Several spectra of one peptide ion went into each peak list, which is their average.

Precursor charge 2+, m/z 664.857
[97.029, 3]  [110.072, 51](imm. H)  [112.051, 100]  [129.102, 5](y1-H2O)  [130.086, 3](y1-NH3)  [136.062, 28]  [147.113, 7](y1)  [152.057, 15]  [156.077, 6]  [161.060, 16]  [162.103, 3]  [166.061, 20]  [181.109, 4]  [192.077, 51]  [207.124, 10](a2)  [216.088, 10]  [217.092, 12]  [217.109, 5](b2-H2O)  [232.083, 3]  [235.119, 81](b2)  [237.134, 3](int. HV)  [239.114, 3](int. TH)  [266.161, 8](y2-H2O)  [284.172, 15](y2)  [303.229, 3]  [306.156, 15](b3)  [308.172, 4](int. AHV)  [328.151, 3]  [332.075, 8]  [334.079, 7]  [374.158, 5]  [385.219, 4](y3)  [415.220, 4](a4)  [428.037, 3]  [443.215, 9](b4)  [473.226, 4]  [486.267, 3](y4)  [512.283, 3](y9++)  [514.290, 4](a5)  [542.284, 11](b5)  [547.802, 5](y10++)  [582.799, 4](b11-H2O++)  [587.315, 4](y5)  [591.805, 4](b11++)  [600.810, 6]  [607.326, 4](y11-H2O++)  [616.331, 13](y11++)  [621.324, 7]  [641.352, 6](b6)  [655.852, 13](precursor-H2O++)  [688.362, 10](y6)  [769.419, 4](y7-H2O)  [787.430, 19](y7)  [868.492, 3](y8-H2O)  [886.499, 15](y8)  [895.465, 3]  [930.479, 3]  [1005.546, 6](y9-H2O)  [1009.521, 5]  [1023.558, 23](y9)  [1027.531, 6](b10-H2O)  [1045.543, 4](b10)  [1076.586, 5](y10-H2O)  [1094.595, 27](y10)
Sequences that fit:
1) PHAHVVTTTTHK, very strong, 99%
PTMs: none
Elemental formula: C58H93N19O17
Theoretical neutral mass: 1327.6997 Da
Explained intensity: 56%
Bonds covered: 11 of 11
From protein: Serine hydroxymethyltransferase (glyA, P0A825)
Location: 218-229
Organism: Escherichia coli
Order not fixed by the main ion series: none

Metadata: The sample was taken from Escherichia coli. Precursor fragmentation: HCD.